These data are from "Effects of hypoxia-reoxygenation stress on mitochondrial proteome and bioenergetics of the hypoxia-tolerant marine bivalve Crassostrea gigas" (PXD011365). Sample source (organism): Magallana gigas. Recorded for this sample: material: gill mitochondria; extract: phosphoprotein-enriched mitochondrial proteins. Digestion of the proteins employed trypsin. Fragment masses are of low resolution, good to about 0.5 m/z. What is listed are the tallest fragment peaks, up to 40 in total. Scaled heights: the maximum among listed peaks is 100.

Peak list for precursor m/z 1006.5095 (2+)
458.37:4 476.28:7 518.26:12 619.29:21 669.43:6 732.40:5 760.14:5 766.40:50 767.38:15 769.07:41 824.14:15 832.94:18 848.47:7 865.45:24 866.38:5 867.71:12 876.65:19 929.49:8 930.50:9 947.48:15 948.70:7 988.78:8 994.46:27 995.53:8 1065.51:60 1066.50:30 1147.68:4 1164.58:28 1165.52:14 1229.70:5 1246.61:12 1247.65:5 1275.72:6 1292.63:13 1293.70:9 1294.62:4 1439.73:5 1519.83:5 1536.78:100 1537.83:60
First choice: FLSQPFQVAEVFTGQEGK - very strong
Elemental formula: C93H138N22O28
Precursor error: -0.3 ppm
Precursor neutral mass: 2011.004 Da
Order not shown by the fragments: F1-L2, G14-K18
Ions assigned:
458.37 4 b4-H2O+
476.28 7 b4+
518.26 12 y5+
619.29 21 y6+
669.43 6 none
732.40 5 none
760.14 5 none
766.40 50 y7+
767.38 15 y7+ isotope
769.07 41 y14++
824.14 15 y15-H2O++
832.94 18 y15++
848.47 7 none
865.45 24 y8+
866.38 5 y8+ isotope
867.71 12 none
876.65 19 y16++
929.49 8 b8-H2O+
930.50 9 b8-NH3+
947.48 15 b8+
948.70 7 none
988.78 8 none
994.46 27 y9+
995.53 8 y9+ isotope
1065.51 60 y10+
1066.50 30 y10+ isotope
1147.68 4 none
1164.58 28 y11+
1165.52 14 y11+ isotope
1229.70 5 b11-NH3+
1246.61 12 b11+
1247.65 5 b11+ isotope
1275.72 6 y12-NH3+
1292.63 13 y12+
1293.70 9 y12+ isotope
1294.62 4 none
1439.73 5 y13+
1519.83 5 y14-NH3+
1536.78 100 y14+
1537.83 60 y14+ isotope